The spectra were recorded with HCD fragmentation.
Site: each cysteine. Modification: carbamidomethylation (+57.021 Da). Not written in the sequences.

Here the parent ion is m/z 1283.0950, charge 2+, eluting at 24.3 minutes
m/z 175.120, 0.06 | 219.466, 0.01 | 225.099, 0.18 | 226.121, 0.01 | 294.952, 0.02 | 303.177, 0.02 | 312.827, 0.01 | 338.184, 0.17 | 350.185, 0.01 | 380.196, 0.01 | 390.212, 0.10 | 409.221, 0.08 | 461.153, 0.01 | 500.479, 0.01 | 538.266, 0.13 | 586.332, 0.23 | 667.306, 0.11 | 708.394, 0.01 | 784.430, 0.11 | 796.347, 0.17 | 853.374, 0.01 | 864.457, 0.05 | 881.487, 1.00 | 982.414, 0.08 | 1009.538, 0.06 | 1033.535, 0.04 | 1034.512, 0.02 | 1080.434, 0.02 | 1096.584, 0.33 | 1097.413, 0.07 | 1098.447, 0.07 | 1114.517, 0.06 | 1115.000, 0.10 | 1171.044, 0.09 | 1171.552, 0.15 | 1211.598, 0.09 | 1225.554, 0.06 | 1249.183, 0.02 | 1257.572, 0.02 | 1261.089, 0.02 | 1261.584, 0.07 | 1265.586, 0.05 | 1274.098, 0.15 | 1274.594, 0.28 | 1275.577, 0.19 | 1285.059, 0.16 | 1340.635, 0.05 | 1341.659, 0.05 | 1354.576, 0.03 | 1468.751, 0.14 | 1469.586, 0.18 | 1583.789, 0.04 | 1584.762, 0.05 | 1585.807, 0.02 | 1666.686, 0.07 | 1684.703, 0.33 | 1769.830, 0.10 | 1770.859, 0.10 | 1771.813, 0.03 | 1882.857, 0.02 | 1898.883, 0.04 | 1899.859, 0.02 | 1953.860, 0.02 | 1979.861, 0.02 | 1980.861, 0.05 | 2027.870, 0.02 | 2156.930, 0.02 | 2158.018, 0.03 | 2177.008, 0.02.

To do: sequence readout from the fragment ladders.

Precursor record: m/z 1283.0950 | charge 2+ | neutral mass 2564.175 Da.

Take water plus a proton (19.018) as the start and read the y series from the C-terminus:
y1 175.120: +156.102 = R
y2 303.177: +128.057 = Q
y3 390.212: +87.035 = S
y5 586.332: +196.120 = possibly P + V
y7 784.430: +198.098 = possibly P + T
y8 881.487: +97.057 = P
y9 1009.538: +128.051 = Q
y10 1096.584: +87.046 = S
y11 1211.598: +115.014 = D
y12 1340.635: +129.037 = E
y 1769.830: +429.195 = a gap, left open
y 1898.883: +129.053 = E
Last y ion to MH+: 666.30 = a gap, left open

Series: b; read from: N-terminus; start: a proton (1.007):
b2 225.099: +224.092 = possibly H + S
b3 338.184: +113.085 = L/I
b4 409.221: +71.037 = A
b5 538.266: +129.045 = E
b6 667.306: +129.040 = E
b7 796.347: +129.041 = E
b8 853.374: +57.027 = G
b9 982.414: +129.040 = E
b11 1225.554: +243.140 = possibly D + K, or R + S
b 1684.703: +459.149 = a gap, left open
b 1979.861: +295.158 = a gap, left open

Result: {224.092}LAEEEGE{243.140}EDSQP{198.098}{196.120}SQR, incomplete where a mass is shown. Read L as L or I.

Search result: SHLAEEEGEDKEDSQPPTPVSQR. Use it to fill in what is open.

Gap 224.092 -> SH (224.091)
Gap 243.140 -> DK (243.122)
Gap 198.098 -> PT (198.100)
Gap 196.120 -> PV (196.121)
The whole peptide comes to 2564.163 Da, against 2564.175 measured.

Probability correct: 0.99
Fragment ions:
y1 175.12
b2 225.10
QP internal 226.12
y2 303.18
b3 338.18
y3 390.21
b4 409.22
b5 538.27
y5 586.33
b6 667.31
y7 784.43
b7 796.35
b8 853.37
y8-NH3 864.46
y8 881.49
b9 982.41
y9 1009.54
y10 1096.58
y20^2 1114.52
y21^2 1171.04
y21^2 iso1 1171.55
y11 1211.60
b11 1225.55
precursor-H2O^2 1274.10
precursor-NH3^2 1274.59
y12 1340.64
b12 1354.58
y13 1468.75
b13 1469.59
y14 1583.79
b15-H2O 1666.69
b15 1684.70
y16 1769.83
y17 1898.88
b18 1979.86
y19 2156.93